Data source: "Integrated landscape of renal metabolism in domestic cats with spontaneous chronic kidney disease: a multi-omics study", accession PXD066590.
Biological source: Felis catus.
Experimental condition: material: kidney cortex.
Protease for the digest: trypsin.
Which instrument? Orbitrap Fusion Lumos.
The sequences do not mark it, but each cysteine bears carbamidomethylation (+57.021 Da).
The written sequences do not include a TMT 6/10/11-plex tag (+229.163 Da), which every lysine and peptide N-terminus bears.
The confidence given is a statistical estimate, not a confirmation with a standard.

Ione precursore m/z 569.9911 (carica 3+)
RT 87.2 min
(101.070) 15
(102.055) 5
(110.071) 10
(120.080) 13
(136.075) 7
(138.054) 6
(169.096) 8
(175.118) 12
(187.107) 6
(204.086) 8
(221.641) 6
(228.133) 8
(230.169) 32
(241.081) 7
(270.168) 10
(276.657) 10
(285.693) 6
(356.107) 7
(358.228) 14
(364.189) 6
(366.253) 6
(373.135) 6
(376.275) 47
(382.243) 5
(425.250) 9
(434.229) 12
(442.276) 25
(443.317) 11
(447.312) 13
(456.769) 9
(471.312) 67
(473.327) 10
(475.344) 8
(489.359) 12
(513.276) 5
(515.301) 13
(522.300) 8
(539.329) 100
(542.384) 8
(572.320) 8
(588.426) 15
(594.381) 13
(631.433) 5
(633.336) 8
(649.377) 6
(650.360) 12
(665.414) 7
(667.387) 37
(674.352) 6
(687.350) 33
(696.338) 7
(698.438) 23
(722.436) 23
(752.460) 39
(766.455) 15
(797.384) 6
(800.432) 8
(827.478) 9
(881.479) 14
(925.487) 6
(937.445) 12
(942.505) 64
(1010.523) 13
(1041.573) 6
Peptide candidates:
* AGIVQEDVQPPGLR	confident
PTMs: only the fixed ones
Formula: C72[13C]4H127N20[15N]O23
Theoretical neutral mass: 1706.9518 Da
Error: -0.2 ppm
Intensity explained: 55%
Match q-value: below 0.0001
Protein: Small integral membrane protein 20 (ATP5MC3, A0ABI7WCZ3)
Protein's organism: Felis catus
Labelled peaks:
101.070 → imm Q
102.055 → imm E
175.118 → y1
221.641 → y4²⁺
228.133 → internal VQ
230.169 → tag ion
270.168 → y5²⁺
358.228 → b2
373.135 → internal QED
425.250 → y4-NH3
442.276 → y4
443.317 → a3
471.312 → b3
522.300 → y5-NH3
539.329 → y5
650.360 → y6-NH3
667.387 → y6
698.438 → b5
766.455 → y7
827.478 → b6
881.479 → y8
925.487 → b7-NH3
942.505 → b7
1010.523 → y9
1041.573 → b8